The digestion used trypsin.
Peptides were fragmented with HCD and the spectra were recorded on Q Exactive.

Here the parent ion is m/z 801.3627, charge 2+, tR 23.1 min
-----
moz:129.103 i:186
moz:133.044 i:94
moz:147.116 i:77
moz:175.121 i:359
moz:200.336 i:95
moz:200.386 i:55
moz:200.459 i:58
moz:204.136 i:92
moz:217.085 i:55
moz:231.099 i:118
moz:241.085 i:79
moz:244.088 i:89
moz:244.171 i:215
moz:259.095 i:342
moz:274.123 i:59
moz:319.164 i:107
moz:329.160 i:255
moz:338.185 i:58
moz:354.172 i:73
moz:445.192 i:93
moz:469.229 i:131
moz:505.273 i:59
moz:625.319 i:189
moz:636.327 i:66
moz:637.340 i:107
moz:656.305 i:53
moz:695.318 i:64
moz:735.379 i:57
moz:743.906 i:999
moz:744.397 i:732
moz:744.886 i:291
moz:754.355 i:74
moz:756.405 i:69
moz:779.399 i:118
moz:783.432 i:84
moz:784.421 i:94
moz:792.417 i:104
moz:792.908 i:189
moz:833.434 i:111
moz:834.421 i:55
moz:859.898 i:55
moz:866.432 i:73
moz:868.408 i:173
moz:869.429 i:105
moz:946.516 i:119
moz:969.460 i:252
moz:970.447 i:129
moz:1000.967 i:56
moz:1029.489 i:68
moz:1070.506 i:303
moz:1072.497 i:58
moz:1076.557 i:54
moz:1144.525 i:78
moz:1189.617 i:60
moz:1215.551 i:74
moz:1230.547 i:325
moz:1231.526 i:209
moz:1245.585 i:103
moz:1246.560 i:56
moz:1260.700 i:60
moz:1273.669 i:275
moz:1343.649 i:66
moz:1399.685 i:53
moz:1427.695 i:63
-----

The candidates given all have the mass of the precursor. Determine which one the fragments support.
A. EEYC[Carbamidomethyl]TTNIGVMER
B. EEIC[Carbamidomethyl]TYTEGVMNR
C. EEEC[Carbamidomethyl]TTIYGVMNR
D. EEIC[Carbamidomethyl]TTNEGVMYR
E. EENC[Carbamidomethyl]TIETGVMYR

Chosen: D (EEIC[Carbamidomethyl]TTNEGVMYR). b and y ions matched: 2 for A, 5 for B, 2 for C, 9 for D and 5 for E.

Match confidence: very strong, 99%
Peak annotations: 175.121 y1, 259.095 b2, 1230.547 y10, 1070.506 y9, 969.460 y8, 625.319 y5, 868.408 y7, 469.229 y3, 231.099 a2, 133.044 immonium C(cam), 241.085 b2-H2O, 354.172 b3-H2O, 338.185 y2